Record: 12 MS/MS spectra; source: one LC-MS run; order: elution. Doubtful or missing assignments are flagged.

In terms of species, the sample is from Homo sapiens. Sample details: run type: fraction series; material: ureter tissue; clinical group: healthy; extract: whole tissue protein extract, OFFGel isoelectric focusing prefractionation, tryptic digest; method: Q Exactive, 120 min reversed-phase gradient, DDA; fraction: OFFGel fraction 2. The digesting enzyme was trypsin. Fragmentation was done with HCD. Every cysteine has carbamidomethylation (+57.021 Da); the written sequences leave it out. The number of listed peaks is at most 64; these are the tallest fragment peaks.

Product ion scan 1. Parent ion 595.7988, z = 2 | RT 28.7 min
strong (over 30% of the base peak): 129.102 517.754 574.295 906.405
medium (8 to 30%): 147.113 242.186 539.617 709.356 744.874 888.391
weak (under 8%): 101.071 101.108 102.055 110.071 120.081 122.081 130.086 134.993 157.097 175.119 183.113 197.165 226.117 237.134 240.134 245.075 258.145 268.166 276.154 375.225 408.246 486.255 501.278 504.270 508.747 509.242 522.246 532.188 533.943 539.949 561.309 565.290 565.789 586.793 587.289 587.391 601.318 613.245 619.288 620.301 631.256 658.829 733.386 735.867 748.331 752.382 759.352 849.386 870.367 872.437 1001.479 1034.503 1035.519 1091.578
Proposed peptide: (+43.01)-LKGTEDEVEK 0.99
Elemental formula: C49H83N13O21
Cleavages seen: 9 of 9
Precursor neutral mass: 1189.583 Da
Assignments:
101.108 immonium K
102.055 immonium E
129.102 a1
130.086 y1-NH3
147.113 y1
157.097 b1
245.075 int. ED
258.145 y2-H2O
268.166 b2-NH3
276.154 y2
375.225 y3
486.255 y4-H2O
504.270 y4
508.747 y9-H2O^2
509.242 y9-NH3^2
517.754 y9^2
586.793 parent-H2O^2
587.289 parent-NH3^2
619.288 y5
748.331 y6
849.386 y7
888.391 y8-H2O
906.405 y8
1034.503 y9

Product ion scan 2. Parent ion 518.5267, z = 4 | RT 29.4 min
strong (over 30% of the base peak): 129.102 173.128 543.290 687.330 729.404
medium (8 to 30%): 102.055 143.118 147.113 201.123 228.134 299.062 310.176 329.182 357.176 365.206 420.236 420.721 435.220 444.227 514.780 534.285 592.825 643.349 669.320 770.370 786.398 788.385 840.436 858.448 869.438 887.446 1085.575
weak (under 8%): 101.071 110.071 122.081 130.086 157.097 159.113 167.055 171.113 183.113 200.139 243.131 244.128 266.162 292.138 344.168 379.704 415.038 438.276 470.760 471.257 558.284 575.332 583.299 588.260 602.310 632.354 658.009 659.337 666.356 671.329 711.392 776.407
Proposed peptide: VGGKESEVTVGGLEPGHKYK 0.99
Elemental formula: C91H147N25O30
Cleavages seen: 15 of 19
Precursor neutral mass: 2070.078 Da
Assignments:
102.055 immonium E
110.071 immonium H
129.102 a2
130.086 y1-NH3
143.118 int. GL-CO
147.113 y1
157.097 b2
171.113 int. GL
173.128 int. VT-CO
183.113 int. VT-H2O
201.123 int. VT
228.134 int. GGL
266.162 int. HK
292.138 int. PGH
310.176 y2
344.168 b7^2
357.176 int. GGLE
365.206 y6^2
420.236 int. PGHK
420.721 y7-H2O^2
435.220 b9-H2O^2
444.227 b9^2
471.257 b5
514.780 y9^2
534.285 y15^3
543.290 y10^2
558.284 b6
575.332 y4
583.299 int. PGHKY
592.825 y11^2
632.354 y5
643.349 y12^2
658.009 y19^3
659.337 a7
669.320 b7-H2O
687.330 b7
729.404 y6
786.398 b8
840.436 y7-H2O
858.448 y7
869.438 b9-H2O
887.446 b9
1085.575 y10

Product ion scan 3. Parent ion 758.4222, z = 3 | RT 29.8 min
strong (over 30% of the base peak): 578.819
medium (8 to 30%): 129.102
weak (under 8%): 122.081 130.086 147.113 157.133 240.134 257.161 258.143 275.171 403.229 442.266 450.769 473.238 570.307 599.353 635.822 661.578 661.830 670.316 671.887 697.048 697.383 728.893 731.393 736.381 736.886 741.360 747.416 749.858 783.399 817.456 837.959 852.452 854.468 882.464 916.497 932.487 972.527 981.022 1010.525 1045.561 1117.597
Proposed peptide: ALKEKIESEKGKDAFPVAGQK 0.99
Elemental formula: C101H169N27O32
Cleavages seen: 12 of 20
Precursor neutral mass: 2272.245 Da
Assignments:
129.102 y1-H2O
130.086 y1-NH3
147.113 y1
157.133 a2
257.161 y2-H2O
258.143 y2-NH3
275.171 y2
403.229 y4
442.266 b4
599.353 y6
697.048 y19^3
697.383 y19^3 M+1
728.893 b13^2
731.393 y14^2
817.456 y8
837.959 b15^2
852.452 y16^2
916.497 y17^2
932.487 y9
981.022 y18^2
1117.597 y11

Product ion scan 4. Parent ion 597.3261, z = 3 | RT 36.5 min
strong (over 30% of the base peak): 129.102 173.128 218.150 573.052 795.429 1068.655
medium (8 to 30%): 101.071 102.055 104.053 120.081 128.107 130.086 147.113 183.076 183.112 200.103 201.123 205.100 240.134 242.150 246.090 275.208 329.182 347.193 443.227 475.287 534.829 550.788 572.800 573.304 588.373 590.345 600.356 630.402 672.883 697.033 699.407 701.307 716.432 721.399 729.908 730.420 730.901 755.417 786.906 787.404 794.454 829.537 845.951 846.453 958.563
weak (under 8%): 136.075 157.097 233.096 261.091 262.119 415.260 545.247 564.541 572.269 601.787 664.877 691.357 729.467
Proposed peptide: VTMNFEPNKVNIQKK 0.99
Elemental formula: C79H132N22O23S
Cleavages seen: 8 of 14
Precursor neutral mass: 1788.956 Da
Assignments:
101.071 immonium Q
102.055 immonium E
104.053 immonium M
120.081 immonium F
129.102 y1-H2O
130.086 y1-NH3
147.113 y1
173.128 a2
183.112 b2-H2O
201.123 b2
275.208 y2
534.829 y9^2
590.345 y10-H2O^2
672.883 y11^2
721.399 y12-NH3^2
729.467 y6
729.908 y12^2
786.906 y13-NH3^2
787.404 y13-NH3^2 M+1
795.429 y13^2
845.951 y14^2
846.453 y14^2 M+1
1068.655 y9

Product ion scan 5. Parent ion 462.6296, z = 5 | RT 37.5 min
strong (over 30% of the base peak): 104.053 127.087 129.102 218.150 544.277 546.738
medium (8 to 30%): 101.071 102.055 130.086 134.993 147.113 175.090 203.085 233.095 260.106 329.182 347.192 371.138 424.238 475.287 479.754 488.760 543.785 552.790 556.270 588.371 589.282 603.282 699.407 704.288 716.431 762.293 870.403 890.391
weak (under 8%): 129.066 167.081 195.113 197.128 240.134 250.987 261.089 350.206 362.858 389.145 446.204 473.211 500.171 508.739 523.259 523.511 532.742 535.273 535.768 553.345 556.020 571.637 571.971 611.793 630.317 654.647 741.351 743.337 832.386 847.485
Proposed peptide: AMKDEEKMELQEMQLKEAK 0.50; alternatively AMKDEEKMEIQEMQLKEAK 0.50
These differ only by I and L, which have the same mass.
Precursor neutral mass: 2308.112 Da
Assignments, taking the likeliest candidate:
101.071 immonium Q
102.055 immonium E
104.053 immonium M
129.102 y1-H2O
130.086 y1-NH3
147.113 y1
175.090 a2
203.085 b2
218.150 y2
233.095 int. ME-CO
260.106 int. MQ
261.089 int. ME
329.182 y3-H2O
347.192 y3
350.206 y6-NH3^2
424.238 y7^2
446.204 b4
473.211 b8-H2O^2
475.287 y4
479.754 y8-H2O^2
488.760 y8^2
543.785 y9-H2O^2
544.277 y9-NH3^2
546.738 b9^2
552.790 y9^2
588.371 y5
603.282 b10^2
699.407 y6-NH3
704.288 b6
716.431 y6
832.386 b7

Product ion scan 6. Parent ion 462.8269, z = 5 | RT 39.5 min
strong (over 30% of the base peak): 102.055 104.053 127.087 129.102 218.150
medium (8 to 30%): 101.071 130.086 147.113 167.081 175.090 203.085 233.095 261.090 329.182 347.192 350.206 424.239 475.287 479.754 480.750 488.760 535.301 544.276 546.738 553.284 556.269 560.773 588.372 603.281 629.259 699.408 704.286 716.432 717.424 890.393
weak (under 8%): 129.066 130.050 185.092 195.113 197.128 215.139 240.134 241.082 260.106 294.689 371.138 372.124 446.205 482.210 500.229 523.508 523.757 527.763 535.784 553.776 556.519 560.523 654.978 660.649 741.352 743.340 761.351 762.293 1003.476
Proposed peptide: AMKDEEKMEIQ(+0.98)EMQLKEAK 0.50; alternatively AMKDEEKMELQ(+0.98)EMQLKEAK 0.50
These differ only by I and L, which have the same mass.
Precursor neutral mass: 2309.098 Da
Assignments, taking the likeliest candidate:
101.071 immonium Q
102.055 immonium E
104.053 immonium M
129.102 y1-H2O
130.086 y1-NH3
147.113 y1
175.090 a2
203.085 b2
218.150 y2
233.095 int. ME-CO
260.106 int. MQ
261.090 int. ME
294.689 y5^2
329.182 y3-H2O
347.192 y3
350.206 y6-NH3^2
424.239 y7^2
446.205 b4
475.287 y4
479.754 y8-H2O^2
488.760 y8^2
544.276 y9-H2O^2
546.738 b9^2
553.284 y9^2
588.372 y5
603.281 b10^2
660.649 y16^3
699.408 y6-NH3
704.286 b6
716.432 y6

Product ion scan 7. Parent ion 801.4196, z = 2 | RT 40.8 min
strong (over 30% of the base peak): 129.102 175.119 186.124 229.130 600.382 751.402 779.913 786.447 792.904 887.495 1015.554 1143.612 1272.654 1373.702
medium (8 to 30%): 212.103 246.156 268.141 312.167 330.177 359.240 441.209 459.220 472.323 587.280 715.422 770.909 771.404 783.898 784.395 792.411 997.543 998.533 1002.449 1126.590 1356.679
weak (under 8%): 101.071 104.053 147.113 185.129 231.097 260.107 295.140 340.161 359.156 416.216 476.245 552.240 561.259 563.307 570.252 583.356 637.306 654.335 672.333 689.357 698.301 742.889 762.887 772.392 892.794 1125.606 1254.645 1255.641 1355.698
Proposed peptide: (+43.01)-GKTEQQTADQLLAR 0.99
Elemental formula: C65H112N22O25
Cleavages seen: 12 of 13
Precursor neutral mass: 1600.825 Da
Assignments:
101.071 immonium Q
175.119 y1
185.129 int. LA
212.103 b2-NH3
229.130 b2
231.097 int. TE
246.156 y2
312.167 b3-H2O
330.177 b3
359.156 int. TEQ
359.240 y3
441.209 b4-H2O
459.220 b4
472.323 y4
563.307 y10-H2O^2
570.252 b5-NH3
583.356 y5-NH3
587.280 b5
600.382 y5
742.889 y13-NH3^2
751.402 y13^2
786.447 y7
792.411 parent-H2O^2
792.904 parent-NH3^2
887.495 y8
997.543 y9-H2O
998.533 y9-NH3
1002.449 b9
1015.554 y9
1125.606 y10-H2O
1126.590 y10-NH3
1143.612 y10
1254.645 y11-H2O
1255.641 y11-H2O M+1
1272.654 y11
1355.698 y12-H2O
1356.679 b12
1373.702 y12

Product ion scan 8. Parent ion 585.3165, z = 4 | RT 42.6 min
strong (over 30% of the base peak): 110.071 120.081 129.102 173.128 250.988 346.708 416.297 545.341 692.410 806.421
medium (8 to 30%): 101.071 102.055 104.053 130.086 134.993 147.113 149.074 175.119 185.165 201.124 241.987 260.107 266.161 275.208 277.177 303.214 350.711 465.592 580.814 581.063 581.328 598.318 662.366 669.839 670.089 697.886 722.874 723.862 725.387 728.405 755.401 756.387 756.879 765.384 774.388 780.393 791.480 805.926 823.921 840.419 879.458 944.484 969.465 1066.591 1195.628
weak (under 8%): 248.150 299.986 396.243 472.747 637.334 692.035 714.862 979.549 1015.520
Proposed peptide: HKTTIFTDAKESSTVFELKR 0.98
Elemental formula: C104H168N28O33
Cleavages seen: 16 of 19
Precursor neutral mass: 2337.237 Da
Assignments:
102.055 immonium E
110.071 immonium H
120.081 immonium F
173.128 int. TV-CO
175.119 y1
201.124 int. TV
248.150 b2-H2O
266.161 b2
303.214 y2
346.708 y5^2
396.243 y6^2
416.297 y3
465.592 y12^3
472.747 b8^2
545.341 y4
580.814 parent-H2O^4
581.063 parent-NH3^4
598.318 y10^2
662.366 y11^2
692.410 y5
697.886 y12^2
714.862 b13-H2O^2
723.862 b13^2
728.405 b6
755.401 y13^2
765.384 b14-H2O^2
774.388 b14^2
791.480 y6
805.926 y14^2
806.421 y14^2 M+1
823.921 b15^2
879.458 y15^2
944.484 b8
979.549 y8
1015.520 b9
1066.591 y9
1195.628 y10

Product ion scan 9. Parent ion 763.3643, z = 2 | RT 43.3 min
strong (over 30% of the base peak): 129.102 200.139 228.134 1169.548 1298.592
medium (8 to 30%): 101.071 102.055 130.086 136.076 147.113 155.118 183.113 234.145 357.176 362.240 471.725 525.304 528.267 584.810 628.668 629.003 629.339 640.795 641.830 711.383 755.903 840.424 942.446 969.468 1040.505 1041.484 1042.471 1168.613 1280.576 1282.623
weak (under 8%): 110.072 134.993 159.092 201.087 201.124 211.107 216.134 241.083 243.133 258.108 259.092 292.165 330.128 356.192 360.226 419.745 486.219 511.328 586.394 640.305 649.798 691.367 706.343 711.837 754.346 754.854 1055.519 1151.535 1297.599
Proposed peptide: NLQ(+0.98)EAEEWYKSK 0.99
Elemental formula: C68H100N16O24
Cleavages seen: 11 of 11
Precursor neutral mass: 1524.714 Da
Assignments:
102.055 immonium E
129.102 y1-H2O
130.086 y1-NH3
136.076 immonium Y
147.113 y1
159.092 immonium W
200.139 a2
201.087 int. EA
211.107 b2-NH3
216.134 y2-H2O
228.134 b2
234.145 y2
241.083 int. Q(+0.98)E-H2O
243.133 int. LQ(+0.98)
259.092 int. Q(+0.98)E
292.165 int. YK
330.128 int. Q(+0.98)EA
357.176 b3
362.240 y3
486.219 b4
525.304 y4
640.795 y10-H2O^2
649.798 y10^2
706.343 y11^2
711.383 y5
754.854 parent-NH3^2
840.424 y6
969.468 y7
1040.505 y8
1151.535 y9-H2O
1169.548 y9
1280.576 y10-H2O
1298.592 y10

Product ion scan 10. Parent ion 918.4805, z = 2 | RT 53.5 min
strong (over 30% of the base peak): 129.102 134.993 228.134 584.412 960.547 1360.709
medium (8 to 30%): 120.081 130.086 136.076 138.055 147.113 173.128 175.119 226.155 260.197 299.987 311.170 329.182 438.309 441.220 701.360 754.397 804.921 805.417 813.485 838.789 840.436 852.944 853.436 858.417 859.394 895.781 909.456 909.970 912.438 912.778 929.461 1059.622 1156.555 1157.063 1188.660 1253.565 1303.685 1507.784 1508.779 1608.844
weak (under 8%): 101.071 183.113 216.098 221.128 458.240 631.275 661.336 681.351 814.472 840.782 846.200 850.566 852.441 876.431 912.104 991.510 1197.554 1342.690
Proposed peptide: LNTFGDEVFNDPKVLK 0.99
Elemental formula: C84H130N20O26
Cleavages seen: 11 of 15
Precursor neutral mass: 1834.946 Da
Assignments:
120.081 immonium F
129.102 y1-H2O
130.086 y1-NH3
147.113 y1
216.098 int. NT
226.155 int. PK
228.134 b2
260.197 y2
311.170 b3-H2O
329.182 b3
438.309 int. PKVL
458.240 b4-H2O
584.412 y5
631.275 b6-NH3
754.397 y13^2
804.921 y14^2
805.417 y14^2 M+1
813.485 y7
852.944 y15-H2O^2
853.436 y15-NH3^2
859.394 b8-NH3
909.970 parent-NH3^2
960.547 y8
1059.622 y9
1188.660 y10
1303.685 y11
1342.690 y12-H2O
1360.709 y12
1507.784 y13
1508.779 y13 M+1
1608.844 y14

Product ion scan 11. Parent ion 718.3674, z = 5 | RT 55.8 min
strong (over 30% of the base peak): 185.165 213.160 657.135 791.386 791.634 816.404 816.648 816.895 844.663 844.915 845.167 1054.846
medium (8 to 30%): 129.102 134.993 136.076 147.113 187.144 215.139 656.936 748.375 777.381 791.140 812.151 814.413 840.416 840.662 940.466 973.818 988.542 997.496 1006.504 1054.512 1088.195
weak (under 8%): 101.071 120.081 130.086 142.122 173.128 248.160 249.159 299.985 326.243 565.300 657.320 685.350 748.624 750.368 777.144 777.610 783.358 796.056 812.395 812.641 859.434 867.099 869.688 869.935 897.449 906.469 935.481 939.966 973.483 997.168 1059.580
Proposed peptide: IVITGDADIDHDQALAQAIKEAKEQHPDMSVTK 0.90
Elemental formula: C153H251N43O54S
Cleavages seen: 13 of 32
Precursor neutral mass: 3586.801 Da
Assignments:
101.071 immonium Q
129.102 y1-H2O
130.086 y1-NH3
147.113 y1
185.165 a2
213.160 b2
248.160 y2
326.243 b3
565.300 y5
750.368 y13^2
777.381 y7
814.413 y14^2
816.404 b16-NH3^2
897.449 y24^3
906.469 y16^2
973.483 y26^3
973.818 y26^3 M+1
997.168 y27^3
997.496 y18-NH3^2
1054.512 y29^3
1054.846 y29^3 M+1
1088.195 y30^3

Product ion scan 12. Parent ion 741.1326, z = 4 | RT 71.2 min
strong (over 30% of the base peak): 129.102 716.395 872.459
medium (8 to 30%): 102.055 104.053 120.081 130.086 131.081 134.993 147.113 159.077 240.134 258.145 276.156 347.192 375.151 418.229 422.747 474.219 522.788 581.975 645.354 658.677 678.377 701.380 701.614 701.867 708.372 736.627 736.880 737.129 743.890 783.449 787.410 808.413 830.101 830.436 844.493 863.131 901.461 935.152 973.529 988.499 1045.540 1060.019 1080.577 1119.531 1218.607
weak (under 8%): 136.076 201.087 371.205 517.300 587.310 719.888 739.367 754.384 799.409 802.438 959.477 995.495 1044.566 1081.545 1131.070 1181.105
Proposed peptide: SATDVKVTADMVKEALEEAEKAQVAAEK 0.99
Elemental formula: C125H213N33O47S
Cleavages seen: 25 of 27
Precursor neutral mass: 2960.501 Da
Assignments:
102.055 immonium E
104.053 immonium M
129.102 y1-H2O
130.086 y1-NH3
131.081 a2
147.113 y1
159.077 b2
201.087 int. EA
258.145 y2-H2O
276.156 y2
347.192 y3
375.151 b4
418.229 y4
422.747 y8^2
474.219 b5
517.300 y5
522.788 y10^2
581.975 y16^3
587.310 y11^2
645.354 y6
658.677 y18^3
701.380 b7
701.614 y26^4
701.867 y26^4 M+1
708.372 y13^2
716.395 y7
736.627 parent-H2O^4
736.880 parent-NH3^4
737.129 parent-NH3^4 M+1
743.890 y14^2
754.384 y21^3
787.410 y22^3
799.409 y15-H2O^2
802.438 b8
808.413 y15^2
830.101 y23^3
830.436 b16^2
844.493 y8
863.131 y24^3
872.459 y16^2
901.461 y25^3
935.152 y26^3
959.477 b18^2
973.529 y9
988.499 b10
1044.566 y10
1119.531 b11
1131.070 y21^2
1218.607 b12